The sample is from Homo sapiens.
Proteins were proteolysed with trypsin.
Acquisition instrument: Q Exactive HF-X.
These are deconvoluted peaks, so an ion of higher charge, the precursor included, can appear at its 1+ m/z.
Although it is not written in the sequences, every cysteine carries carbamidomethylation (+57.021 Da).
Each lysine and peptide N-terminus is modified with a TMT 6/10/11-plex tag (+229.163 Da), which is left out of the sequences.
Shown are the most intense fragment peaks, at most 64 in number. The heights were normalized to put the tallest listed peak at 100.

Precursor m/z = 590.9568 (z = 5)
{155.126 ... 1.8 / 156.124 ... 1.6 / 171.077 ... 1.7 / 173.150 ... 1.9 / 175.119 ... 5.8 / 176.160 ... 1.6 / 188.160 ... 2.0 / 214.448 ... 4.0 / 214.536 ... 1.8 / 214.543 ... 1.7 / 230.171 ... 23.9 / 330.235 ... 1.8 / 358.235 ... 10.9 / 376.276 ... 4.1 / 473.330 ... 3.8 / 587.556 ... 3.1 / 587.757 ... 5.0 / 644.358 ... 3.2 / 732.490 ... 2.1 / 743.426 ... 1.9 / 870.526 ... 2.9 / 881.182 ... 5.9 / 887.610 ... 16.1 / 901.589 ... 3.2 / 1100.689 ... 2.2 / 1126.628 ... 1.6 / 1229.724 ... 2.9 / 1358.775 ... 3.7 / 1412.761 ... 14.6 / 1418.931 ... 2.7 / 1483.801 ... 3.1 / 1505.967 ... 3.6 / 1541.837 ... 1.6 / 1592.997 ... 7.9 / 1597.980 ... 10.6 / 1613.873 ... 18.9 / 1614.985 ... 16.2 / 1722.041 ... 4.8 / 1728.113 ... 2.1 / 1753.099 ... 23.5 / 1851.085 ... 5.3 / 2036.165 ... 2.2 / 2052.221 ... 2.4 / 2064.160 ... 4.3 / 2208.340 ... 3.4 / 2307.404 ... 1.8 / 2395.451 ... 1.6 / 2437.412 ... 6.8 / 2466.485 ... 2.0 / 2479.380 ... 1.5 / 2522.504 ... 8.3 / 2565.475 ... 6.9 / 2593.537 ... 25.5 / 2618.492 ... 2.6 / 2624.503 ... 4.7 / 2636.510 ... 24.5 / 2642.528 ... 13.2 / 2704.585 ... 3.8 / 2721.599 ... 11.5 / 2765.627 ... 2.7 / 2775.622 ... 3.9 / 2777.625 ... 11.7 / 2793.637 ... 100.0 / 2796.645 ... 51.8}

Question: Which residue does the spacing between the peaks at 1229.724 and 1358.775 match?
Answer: Observed 129.051, residue mass 129.043, matched to glutamate (E).

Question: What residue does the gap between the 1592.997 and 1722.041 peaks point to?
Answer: Between the peaks lies a gap of 129.044, matching glutamate (E), for which the residue mass is 129.043.

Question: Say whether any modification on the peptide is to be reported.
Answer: Negative.

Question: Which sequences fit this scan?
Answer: QAGASVKEESSSSKPGKK
Probability: 99%
Alternatives: none found

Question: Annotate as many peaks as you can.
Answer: 230.171 [cleaved tag], 330.235 [a1], 376.276 [y1], 587.556 [prec-NH3^5+], 587.757 [prec-NH3^5+ isotope], 644.358 [b5], 743.426 [b6], 887.610 [y4], 1100.689 [b7], 1229.724 [b8], 1358.775 [b9], 1418.931 [y7], 1505.967 [y8], 1592.997 [y9], 1722.041 [y10], 1851.085 [y11], 2036.165 [a14], 2064.160 [b14], 2208.340 [y12], 2307.404 [y13], 2522.504 [y16], 2593.537 [y17]

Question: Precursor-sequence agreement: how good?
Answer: The theoretical m/z is 590.9567, which gives an error of +0.1 ppm.

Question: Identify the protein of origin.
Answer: WASH complex subunit 2A (WASHC2A, Q641Q2), residues 386 to 403; it is shared, with other genes numbering 1.